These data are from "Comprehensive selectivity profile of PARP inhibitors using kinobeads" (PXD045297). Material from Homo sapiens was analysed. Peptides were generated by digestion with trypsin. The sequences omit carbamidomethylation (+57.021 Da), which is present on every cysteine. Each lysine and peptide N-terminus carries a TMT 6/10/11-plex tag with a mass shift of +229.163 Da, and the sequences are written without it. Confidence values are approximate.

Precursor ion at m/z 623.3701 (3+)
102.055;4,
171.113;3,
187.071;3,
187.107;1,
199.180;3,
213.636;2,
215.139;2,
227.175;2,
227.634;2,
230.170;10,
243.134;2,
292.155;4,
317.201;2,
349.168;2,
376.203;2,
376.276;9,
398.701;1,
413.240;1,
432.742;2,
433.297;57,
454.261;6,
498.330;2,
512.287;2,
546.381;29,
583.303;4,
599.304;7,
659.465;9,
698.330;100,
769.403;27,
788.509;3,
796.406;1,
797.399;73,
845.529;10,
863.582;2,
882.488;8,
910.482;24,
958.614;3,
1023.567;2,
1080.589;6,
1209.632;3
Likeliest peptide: SHEDVILGELLGK
Match probability: 0.99
Modifications: only the fixed ones
Monoisotopic mass: 1867.0821 Da
Precursor mass error: +3.4 ppm
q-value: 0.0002
Protein: Tyrosine-protein kinase Fer (FER, P16591)
Position in protein: 559-571
Observed mass: 1867.088 Da
Residues the ladder does not order: none
Assignments: 698.330 = b4; 797.399 = b5; 433.297 = y2; 546.381 = y3; 769.403 = a5; 910.482 = b6; 845.529 = y6; 230.170 = tag ion; 376.276 = y1; 659.465 = y4; 882.488 = a6; 1080.589 = b8; 454.261 = b2; 292.155 = b3^2; 583.303 = b3; 102.055 = imm E; 958.614 = y7; 187.071 = int GE; 199.180 = int IL-CO; 171.113 = int LG; 1209.632 = b9; 788.509 = y5; 512.287 = b7^2; 1023.567 = b7; 227.175 = int IL; 243.134 = int EL; 227.634 = b2^2; 317.201 = b1; 215.139 = int EL-CO; 413.240 = int ILGE